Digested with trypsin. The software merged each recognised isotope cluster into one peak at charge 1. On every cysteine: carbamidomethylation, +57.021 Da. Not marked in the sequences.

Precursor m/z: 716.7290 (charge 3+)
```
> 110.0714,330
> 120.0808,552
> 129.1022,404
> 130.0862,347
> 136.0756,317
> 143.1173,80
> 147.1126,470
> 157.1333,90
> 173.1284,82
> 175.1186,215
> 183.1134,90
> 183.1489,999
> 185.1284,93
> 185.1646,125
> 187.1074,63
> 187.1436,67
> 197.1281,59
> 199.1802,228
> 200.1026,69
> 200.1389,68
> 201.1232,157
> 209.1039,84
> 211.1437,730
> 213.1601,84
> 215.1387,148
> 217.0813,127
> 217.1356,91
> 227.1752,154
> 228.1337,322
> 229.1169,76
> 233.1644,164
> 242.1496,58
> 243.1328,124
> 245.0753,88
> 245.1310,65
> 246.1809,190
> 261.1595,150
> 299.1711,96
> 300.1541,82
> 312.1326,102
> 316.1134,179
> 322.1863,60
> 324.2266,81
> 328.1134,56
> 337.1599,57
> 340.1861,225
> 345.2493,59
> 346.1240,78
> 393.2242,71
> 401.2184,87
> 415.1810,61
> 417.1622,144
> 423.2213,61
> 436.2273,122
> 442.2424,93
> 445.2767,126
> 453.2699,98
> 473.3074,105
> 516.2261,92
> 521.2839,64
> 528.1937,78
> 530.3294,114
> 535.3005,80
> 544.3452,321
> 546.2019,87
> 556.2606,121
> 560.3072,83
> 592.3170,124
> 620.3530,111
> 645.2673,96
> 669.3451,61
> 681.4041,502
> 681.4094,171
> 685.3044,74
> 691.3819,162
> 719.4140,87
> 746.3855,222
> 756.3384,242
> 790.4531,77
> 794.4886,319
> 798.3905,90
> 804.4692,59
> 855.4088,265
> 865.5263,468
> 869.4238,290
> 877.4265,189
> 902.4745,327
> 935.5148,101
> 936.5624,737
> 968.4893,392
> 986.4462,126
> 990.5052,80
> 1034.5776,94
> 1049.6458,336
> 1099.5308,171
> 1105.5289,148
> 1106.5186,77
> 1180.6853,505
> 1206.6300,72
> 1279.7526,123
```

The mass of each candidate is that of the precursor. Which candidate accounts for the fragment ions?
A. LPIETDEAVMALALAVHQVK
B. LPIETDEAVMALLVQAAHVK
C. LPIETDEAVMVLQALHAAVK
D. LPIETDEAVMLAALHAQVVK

Choice D, LPIETDEAVMLAALHAQVVK. Matched b and y fragment ions: 16 for A, 14 for B, 13 for C and 22 for D.

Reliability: 0.99
Peak identities: imm H = 110.0714; y1-H2O = 129.1022; y1-NH3 = 130.0862; y1 = 147.1126; int LA-CO = 157.1333; y3++ = 173.1284; a2 = 183.1489; int LA = 185.1284; int AQ = 200.1026; int QV-CO = 200.1389; int HA = 209.1039; b2 = 211.1437; int IE-CO = 215.1387; int TD = 217.0813; int ML-CO = 217.1356; int QV = 228.1337; int IE = 243.1328; int DE = 245.0753; int ML = 245.1310; y2 = 246.1809; int AQV = 299.1711; int EAV = 300.1541; int DEA = 316.1134; int ALH = 322.1863; b3 = 324.2266; int ETD-H2O = 328.1134; int HAQ = 337.1599; int PIE = 340.1861; y3 = 345.2493; int ETD = 346.1240; int AALH = 393.2242; int DEAV = 415.1810; int TDEA = 417.1622; int HAQV = 436.2273; b4 = 453.2699; y4 = 473.3074; y5 = 544.3452; int PIETD = 556.2606; b6 = 669.3451; y6 = 681.4041; int PIETDE = 685.3044; y7 = 794.4886; b7 = 798.3905; y8 = 865.5263; b8 = 869.4238; b17++ = 902.4745; y9 = 936.5624; b9 = 968.4893; y10 = 1049.6458; b10 = 1099.5308; y11 = 1180.6853; y12 = 1279.7526